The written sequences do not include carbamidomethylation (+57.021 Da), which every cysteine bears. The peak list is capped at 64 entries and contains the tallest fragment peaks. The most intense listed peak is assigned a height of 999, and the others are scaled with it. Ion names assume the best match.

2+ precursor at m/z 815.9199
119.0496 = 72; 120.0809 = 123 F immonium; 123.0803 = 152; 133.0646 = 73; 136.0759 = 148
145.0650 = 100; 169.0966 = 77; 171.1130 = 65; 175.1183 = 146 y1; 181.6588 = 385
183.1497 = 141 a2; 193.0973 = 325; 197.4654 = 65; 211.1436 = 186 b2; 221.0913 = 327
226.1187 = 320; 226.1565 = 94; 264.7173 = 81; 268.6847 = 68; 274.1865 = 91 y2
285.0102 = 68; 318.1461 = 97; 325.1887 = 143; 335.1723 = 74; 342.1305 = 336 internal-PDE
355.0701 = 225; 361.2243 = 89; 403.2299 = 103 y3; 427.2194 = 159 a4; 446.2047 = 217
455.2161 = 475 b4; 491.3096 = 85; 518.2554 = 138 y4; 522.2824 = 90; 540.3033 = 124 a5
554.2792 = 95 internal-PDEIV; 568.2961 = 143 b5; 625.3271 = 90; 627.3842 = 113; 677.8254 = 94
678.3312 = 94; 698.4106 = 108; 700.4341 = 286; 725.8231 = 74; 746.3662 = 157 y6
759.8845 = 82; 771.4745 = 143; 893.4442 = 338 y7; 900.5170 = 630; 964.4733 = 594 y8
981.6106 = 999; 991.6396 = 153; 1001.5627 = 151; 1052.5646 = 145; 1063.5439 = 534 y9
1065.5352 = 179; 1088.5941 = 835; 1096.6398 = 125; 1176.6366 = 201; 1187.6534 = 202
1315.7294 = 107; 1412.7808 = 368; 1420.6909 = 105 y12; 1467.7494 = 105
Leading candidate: LPDEIVAFIDDEVR
Conf.: firm
Molecular formula: C73H115N17O25 | Calculated monoisotopic mass: 1629.8250 Da | Precursor error: +0.2 ppm | Bond coverage: 10 of 13 | Protein: Antitoxin MazE3 (mazE3, O53451) | Residues: 37-50 | Taxon: Mycobacterium tuberculosis | Neutral mass: 1629.825 Da

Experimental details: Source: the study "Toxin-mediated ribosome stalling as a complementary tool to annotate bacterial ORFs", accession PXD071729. Source organism: Mycobacterium tuberculosis H37Rv. The digestion used trypsin. Instrument | Orbitrap Eclipse.